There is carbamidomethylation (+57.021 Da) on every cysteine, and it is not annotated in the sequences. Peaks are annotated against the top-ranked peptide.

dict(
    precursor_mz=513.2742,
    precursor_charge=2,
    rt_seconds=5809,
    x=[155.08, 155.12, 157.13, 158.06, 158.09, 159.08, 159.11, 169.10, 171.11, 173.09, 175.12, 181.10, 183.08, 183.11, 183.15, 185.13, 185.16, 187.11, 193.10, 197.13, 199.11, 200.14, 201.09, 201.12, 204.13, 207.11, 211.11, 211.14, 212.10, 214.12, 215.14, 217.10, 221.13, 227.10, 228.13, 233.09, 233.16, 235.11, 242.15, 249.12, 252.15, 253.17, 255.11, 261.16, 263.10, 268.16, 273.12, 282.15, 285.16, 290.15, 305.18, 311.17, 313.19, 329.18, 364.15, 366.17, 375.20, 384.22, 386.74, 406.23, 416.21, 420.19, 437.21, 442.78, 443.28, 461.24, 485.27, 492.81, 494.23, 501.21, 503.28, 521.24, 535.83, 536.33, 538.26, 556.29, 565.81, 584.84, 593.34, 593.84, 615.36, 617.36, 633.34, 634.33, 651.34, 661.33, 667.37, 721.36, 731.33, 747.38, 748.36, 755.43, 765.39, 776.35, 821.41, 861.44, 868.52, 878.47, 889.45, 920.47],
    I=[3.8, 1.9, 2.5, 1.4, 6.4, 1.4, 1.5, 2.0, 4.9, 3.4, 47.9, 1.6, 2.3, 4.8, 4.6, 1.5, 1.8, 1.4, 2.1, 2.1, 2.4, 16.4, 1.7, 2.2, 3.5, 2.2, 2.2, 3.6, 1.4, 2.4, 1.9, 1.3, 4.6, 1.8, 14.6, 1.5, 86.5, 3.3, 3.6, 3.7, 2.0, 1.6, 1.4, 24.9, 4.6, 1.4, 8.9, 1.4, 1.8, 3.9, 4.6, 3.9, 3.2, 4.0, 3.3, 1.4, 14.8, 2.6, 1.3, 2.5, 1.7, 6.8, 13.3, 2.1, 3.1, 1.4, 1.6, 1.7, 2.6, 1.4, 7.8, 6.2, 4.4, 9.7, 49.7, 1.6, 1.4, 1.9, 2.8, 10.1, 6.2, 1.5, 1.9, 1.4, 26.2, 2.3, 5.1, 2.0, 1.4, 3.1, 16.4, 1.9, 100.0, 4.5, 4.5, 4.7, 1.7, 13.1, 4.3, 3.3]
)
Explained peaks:
m/z 158.09: y1-NH3
m/z 175.12: y1
m/z 197.13: int IT-H2O
m/z 200.14: int LN-CO
m/z 215.14: int IT
m/z 221.13: int TF-CO
m/z 228.13: int LN
m/z 233.16: a2
m/z 235.11: int FD-CO
m/z 249.12: int TF
m/z 261.16: b2
m/z 263.10: int FD
m/z 273.12: y2-NH3
m/z 290.15: y2
m/z 311.17: int NIT-H2O
m/z 329.18: int NIT
m/z 364.15: int TFD
m/z 375.20: b3
m/z 420.19: y3-NH3
m/z 437.21: y3
m/z 521.24: y4-NH3
m/z 538.26: y4
m/z 633.34: y5-H2O
m/z 651.34: y5
m/z 747.38: y6-H2O
m/z 748.36: y6-NH3
m/z 765.39: y6
m/z 861.44: y7-NH3
m/z 878.47: y7
Interpretation: FLNITFDR
Conf.: 0.99
Modified residues: none; Calculated monoisotopic mass: 1024.5342 Da; Precursor mass error: -0.3 ppm; Explained intensity: 72%; Bond coverage: 7 of 7; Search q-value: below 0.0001; Protein: Thioesterase family protein (SPO2910, Q5LPD8); Location: 32-39; Measured neutral mass: 1024.534 Da; Order not shown by the fragments: none

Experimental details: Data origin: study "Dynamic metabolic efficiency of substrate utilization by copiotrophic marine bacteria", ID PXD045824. Species in the dataset: Alteromonas macleodii and Ruegeria pomeroyi DSS-3. Recorded for this sample: strain: DSS-3; material: cells; medium: glucose + acetate. The protease used was trypsin. Run on Orbitrap Fusion.